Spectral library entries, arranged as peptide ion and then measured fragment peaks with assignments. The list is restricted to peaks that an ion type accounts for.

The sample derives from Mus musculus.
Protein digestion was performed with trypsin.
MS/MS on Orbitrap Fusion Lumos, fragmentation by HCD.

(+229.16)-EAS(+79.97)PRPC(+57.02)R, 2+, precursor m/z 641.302
112.0871 <3> <R-NH3 immonium> | 175.1191 <8> <y1> | 230.1704 <18> <intact tag> | 331.2182 <9> <a1>
359.2131 <15> <b1> | 376.7166 <5> <b5-H3PO4^2+> | 402.2556 <4> <a2> | 413.2113 <6> <y7-H3PO4^2+>
415.1762 <6> <y3-NH3> | 430.2504 <9> <b2> | 432.2028 <13> <y3> | 499.2719 <37> <b3-H3PO4>
592.3141 <100> <p-H3PO4^2+> | 668.3302 <7> <y5-NH3> | 685.3568 <10> <y5> | 752.4249 <4> <b5-H3PO4>
825.4146 <4> <y7-H3PO4>
Conf.: 99%